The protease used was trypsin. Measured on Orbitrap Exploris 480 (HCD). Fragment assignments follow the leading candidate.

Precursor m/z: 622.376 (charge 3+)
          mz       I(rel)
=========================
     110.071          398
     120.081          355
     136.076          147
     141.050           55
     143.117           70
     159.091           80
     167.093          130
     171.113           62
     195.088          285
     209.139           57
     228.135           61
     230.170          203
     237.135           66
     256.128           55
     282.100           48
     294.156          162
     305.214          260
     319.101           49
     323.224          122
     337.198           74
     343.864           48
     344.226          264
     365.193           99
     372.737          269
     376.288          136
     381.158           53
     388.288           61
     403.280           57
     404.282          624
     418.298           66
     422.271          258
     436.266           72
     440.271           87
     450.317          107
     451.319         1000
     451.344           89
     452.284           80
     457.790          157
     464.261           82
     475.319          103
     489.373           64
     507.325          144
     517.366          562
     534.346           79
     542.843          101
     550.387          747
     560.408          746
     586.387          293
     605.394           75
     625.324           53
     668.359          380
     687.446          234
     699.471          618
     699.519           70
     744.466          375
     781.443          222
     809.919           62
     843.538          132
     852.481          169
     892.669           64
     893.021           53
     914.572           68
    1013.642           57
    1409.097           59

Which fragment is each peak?
y1 +K[TMTpro]: 451.32
y2 +V: 550.39
y3 +H: 687.45
y3 2+: 344.23
y4 +G: 744.47
y4 2+: 372.74
y5 +V: 843.54
y5 2+: 422.27
y6 +A: 914.57
y6 2+: 457.79
y7 +V: 1013.64
y7 2+: 507.33
y8 2+ +A: 542.84
b1 +[TMTpro]-V: 404.28
b2 +L: 517.37
b3 +C[Trioxidation]: 668.36
b4 +L: 781.44
b5 +A: 852.48
a1: 376.29
a2: 489.37
internal AV-CO: 143.12
internal GH-CO: 167.09
internal AV: 171.11
internal GH: 195.09
internal HV-CO: 209.14
internal AVG: 228.14
internal HV: 237.14
internal VGH: 294.16
internal AVGH: 365.19
immonium H: 110.07
whole tag: 305.21

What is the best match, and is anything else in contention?
[TMTpro]-VLC[Trioxidation]LAVAVGHVK[TMTpro], 90%

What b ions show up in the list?
b1, b2, b3, b4 and b5.

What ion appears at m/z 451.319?
The peak at m/z 451.319 is assigned to y1, which represents the last residue (K), charge 1+.

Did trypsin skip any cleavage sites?
None were missed.